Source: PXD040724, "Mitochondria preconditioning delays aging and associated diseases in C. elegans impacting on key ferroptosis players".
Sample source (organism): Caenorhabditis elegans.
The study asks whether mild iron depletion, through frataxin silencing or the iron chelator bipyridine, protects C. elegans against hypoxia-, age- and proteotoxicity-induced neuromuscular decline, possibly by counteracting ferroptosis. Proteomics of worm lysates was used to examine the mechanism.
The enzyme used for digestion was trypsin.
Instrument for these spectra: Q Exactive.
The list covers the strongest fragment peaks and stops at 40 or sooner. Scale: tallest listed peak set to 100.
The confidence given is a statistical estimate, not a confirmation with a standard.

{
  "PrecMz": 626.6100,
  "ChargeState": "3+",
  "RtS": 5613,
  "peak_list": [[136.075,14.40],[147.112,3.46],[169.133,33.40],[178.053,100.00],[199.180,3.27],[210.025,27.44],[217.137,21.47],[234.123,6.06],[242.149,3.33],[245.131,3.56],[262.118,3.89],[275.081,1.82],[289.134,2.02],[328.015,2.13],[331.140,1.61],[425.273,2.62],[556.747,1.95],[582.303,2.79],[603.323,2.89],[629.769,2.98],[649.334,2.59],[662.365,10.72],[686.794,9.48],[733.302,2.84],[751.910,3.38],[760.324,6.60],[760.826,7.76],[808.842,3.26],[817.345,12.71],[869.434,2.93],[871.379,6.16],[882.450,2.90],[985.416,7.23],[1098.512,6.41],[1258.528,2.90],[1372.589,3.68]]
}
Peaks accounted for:
  147.112 y1
  217.137 a2
  245.131 b2
  582.303 y4
  629.769 y9(2+)
  686.794 y10(2+)
  760.324 y11(2+)
  760.826 y11(2+) 13C
  817.345 y12(2+)
  871.379 y6
  985.416 y7
  1098.512 y8
  1258.528 y9
Possible peptides: {"LMNFNC(+57.02)LNC(+57.02)EFC(+57.02)KK": "99%"}
Elemental formula: C79H124N22O23S4
Monoisotopic mass: 1876.8093 Da
Error: -0.6 ppm
Cleavages seen: 9 of 13
From protein: Alcohol dehydrogenase 1 (adh-1, Q17334)
Location: 95-108
Protein's organism: Caenorhabditis elegans
Neutral mass: 1876.808 Da